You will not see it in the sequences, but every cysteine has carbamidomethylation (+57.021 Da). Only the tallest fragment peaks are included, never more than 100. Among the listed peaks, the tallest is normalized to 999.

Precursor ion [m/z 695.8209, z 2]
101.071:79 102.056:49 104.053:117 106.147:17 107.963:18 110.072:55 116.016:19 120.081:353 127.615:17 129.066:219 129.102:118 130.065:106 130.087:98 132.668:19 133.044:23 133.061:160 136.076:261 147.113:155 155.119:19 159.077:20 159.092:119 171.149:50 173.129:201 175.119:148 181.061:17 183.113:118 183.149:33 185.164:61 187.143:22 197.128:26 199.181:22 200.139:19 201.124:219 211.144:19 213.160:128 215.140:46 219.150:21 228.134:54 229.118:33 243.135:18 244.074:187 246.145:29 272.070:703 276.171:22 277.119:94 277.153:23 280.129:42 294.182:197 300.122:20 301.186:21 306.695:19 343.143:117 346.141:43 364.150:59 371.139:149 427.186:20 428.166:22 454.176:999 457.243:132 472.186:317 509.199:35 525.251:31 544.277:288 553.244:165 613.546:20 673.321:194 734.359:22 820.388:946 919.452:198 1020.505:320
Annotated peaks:
147.113  y1 +K
294.182  y2 +F
457.243  y3 +Y
544.277  y4 +S
673.321  y5 +E
820.388  y6 +F
919.452  y7 +V
1020.505  y8 +T
272.070  b2 +[-17.0265]-QC
371.139  b3 +V
472.186  b4 +T
129.102  y1-H2O
130.087  y1-NH3
276.171  y2-H2O
277.153  y2-NH3
454.176  b4-H2O
553.244  b5-H2O
244.074  a2
343.143  a3
173.129  internal VT-CO
183.113  internal VT-H2O
201.124  internal VT
277.119  internal FE
346.141  internal FES-H2O
364.150  internal FES
101.071  Imm-Q
102.056  Imm-E
120.081  Imm-F
133.044  Imm-C(cam)
136.076  Imm-Y
Assignment: [-17.0265]-QCVTVFESYFK, probability 0.99
Precursor mass error: -0.2 ppm; Matched intensity: 78%; Protein: Mu-adaptin 1, putative (Tb07.13M20.120, Q57YC8); Residues: 84-94; Order not shown by the fragments: Q1-C2

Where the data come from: The sample under study is from Trypanosoma brucei. Recorded for this sample: material: cells; time: bloodstream form. The digesting enzyme was trypsin. MS/MS acquired on Q Exactive. The peak lists were processed by MaxQuant, which moves fragments of known charge to their 1+ m/z.